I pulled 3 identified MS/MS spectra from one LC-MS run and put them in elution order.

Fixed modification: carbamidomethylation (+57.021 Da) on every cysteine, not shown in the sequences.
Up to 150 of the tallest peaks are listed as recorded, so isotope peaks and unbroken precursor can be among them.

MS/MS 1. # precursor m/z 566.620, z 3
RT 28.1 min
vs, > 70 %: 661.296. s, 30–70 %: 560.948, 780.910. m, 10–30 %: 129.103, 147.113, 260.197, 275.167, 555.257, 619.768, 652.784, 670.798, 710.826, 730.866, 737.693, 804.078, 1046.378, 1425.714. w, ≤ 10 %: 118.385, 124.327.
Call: HTLRADDDGQETVIK
Match probability: 90%
Explained intensity: 68% | Cleavages seen: 5 of 14 | Organism: Caenorhabditis elegans | Precursor neutral mass: 1696.838 Da
Matched peaks:
mz,ion
661.30,b12-H2O^2+
560.95,precursor-NH3^3+
780.91,y14^2+
619.77,b11^2+
129.10,y1-H2O
710.83,b13-H2O^2+
555.26,b10^2+
260.20,y2
147.11,y1

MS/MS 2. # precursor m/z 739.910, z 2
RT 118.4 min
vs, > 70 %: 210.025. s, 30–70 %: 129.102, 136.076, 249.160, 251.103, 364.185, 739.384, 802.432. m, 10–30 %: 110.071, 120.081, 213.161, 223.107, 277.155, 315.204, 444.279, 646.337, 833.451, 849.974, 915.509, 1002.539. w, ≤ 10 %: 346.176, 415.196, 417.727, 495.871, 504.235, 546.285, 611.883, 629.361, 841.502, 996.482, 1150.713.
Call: SYLLSLGVSDPVTK
Match probability: 99%
Explained intensity: 54% | Cleavages seen: 7 of 13 | Organism: Caenorhabditis elegans | Precursor neutral mass: 1477.805 Da
Matched peaks:
mz,ion
802.43,y8
136.08,imm. Y
251.10,b2
129.10,y1-H2O
249.16,internal YL-CO
364.19,b3
444.28,y4
277.16,internal YL
1002.54,y10
223.11,a2
646.34,y6
915.51,y9
546.29,b5-H2O
346.18,b3-H2O

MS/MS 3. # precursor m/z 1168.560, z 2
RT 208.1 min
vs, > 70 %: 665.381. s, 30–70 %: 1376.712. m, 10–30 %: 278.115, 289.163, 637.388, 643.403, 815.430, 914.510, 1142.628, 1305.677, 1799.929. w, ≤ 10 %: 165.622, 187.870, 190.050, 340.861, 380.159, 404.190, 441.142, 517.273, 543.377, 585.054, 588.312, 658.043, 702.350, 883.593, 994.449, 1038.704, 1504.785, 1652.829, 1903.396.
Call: YNMEFFQAYDIVLNALDNR
Match probability: 99%
Explained intensity: 40% | Cleavages seen: 12 of 18 | Organism: Caenorhabditis elegans | Precursor neutral mass: 2335.105 Da
Matched peaks:
mz,ion
1376.71,y12
815.43,y7
1305.68,y11
914.51,y8
289.16,y2
278.12,b2
1142.63,y10
1504.79,y13
588.31,y5
702.35,y6
404.19,y3
517.27,y4

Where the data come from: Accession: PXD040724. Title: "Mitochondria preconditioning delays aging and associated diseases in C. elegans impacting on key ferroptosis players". The origin of the sample is Caenorhabditis elegans. The protease used was trypsin. MS instrument: Q Exactive.